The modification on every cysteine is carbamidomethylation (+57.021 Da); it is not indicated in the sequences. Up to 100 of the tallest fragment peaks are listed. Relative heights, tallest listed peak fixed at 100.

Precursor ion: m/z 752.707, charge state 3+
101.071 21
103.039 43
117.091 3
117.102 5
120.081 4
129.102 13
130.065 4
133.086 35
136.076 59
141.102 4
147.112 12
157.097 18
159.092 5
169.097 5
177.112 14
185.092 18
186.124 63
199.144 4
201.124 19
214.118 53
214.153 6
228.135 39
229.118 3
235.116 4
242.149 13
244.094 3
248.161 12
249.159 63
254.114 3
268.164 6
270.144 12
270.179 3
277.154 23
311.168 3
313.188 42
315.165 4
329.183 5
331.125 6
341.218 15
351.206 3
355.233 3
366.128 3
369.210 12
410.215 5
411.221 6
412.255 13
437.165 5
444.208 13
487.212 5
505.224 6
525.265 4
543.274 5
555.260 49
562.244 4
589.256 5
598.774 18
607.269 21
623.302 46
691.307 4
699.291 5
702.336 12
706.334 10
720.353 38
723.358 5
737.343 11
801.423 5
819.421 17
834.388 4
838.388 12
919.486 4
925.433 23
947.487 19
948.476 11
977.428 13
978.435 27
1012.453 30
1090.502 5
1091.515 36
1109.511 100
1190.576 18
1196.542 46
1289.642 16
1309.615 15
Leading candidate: IYSDAGIVQISPSSTNPDYTK
Estimated confidence: 99%
Calculated monoisotopic mass: 2255.0958 Da
Explained intensity: 61%
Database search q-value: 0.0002
Neutral mass: 2255.099 Da
Assignments: 1109.511 (y10), 249.159 (a2), 136.076 (imm(Y)), 555.260 (y10++), 623.302 (y5), 1196.542 (y11), 228.135 (int. VQ), 720.353 (b7), 1012.453 (y9), 277.154 (b2), 925.433 (y8), 101.071 (imm(Q)), 607.269 (b6), 201.124 (int. IS), 947.487 (b9), 157.097 (int. SP-CO), 185.092 (int. SP), 598.774 (y11++), 819.421 (b8), 341.218 (int. IVQ), 1309.615 (y12), 242.149 (int. QI), 129.102 (y1-H2O), 838.388 (y7), 702.336 (b7-H2O), 147.112 (y1), 248.161 (y2), 737.343 (y6), 331.125 (int. SDAG), 214.153 (int. QI-CO), 411.221 (y3), 589.256 (b6-H2O), 437.165 (int. YSDA), 329.183 (int. QIS), 487.212 (int. PSSTN), 801.423 (b8-H2O), 919.486 (a9), 311.168 (int. QIS-H2O), 366.128 (int. YSD), 244.094 (int. DAG), 270.179 (int. GIV)

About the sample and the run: The proteins were cleaved with trypsin. The spectra come from Q Exactive HF, and fragmentation was by HCD.